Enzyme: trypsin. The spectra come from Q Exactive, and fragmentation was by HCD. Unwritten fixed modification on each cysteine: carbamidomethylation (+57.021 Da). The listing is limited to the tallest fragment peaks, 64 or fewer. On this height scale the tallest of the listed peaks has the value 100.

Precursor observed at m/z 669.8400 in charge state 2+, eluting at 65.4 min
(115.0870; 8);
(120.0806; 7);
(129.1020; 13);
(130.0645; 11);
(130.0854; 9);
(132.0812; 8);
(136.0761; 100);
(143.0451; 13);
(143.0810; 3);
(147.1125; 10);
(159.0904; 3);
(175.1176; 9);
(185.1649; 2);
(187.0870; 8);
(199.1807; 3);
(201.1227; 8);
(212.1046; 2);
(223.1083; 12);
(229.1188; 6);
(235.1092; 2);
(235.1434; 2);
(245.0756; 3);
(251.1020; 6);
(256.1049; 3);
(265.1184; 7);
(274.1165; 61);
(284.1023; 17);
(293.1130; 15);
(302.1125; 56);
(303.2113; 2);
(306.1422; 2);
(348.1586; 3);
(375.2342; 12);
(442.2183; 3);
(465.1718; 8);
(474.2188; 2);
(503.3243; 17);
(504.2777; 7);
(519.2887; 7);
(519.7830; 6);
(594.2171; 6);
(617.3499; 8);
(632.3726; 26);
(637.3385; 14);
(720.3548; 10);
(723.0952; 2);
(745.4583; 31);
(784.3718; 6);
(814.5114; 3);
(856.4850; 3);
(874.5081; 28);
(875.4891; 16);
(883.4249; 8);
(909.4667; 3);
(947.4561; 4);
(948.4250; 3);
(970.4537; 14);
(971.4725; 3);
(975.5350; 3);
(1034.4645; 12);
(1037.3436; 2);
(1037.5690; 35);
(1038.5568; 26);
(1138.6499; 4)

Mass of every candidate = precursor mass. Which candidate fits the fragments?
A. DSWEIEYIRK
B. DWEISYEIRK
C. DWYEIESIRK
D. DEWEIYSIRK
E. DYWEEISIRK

C: DWYEIESIRK.

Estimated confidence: strong, 90%
Annotated peaks:
m/z 129.1020: y1-H2O
m/z 130.0854: y1-NH3
m/z 136.0761: immonium Y
m/z 147.1125: y1
m/z 159.0904: immonium W
m/z 201.1227: SI internal
m/z 265.1184: YE-CO internal
m/z 274.1165: a2
m/z 284.1023: b2-H2O
m/z 293.1130: YE internal
m/z 302.1125: b2
m/z 303.2113: y2
m/z 465.1718: b3
m/z 503.3243: y4
m/z 519.2887: y8(2+)
m/z 594.2171: b4
m/z 632.3726: y5
m/z 745.4583: y6
m/z 856.4850: y7-H2O
m/z 874.5081: y7
m/z 1037.5690: y8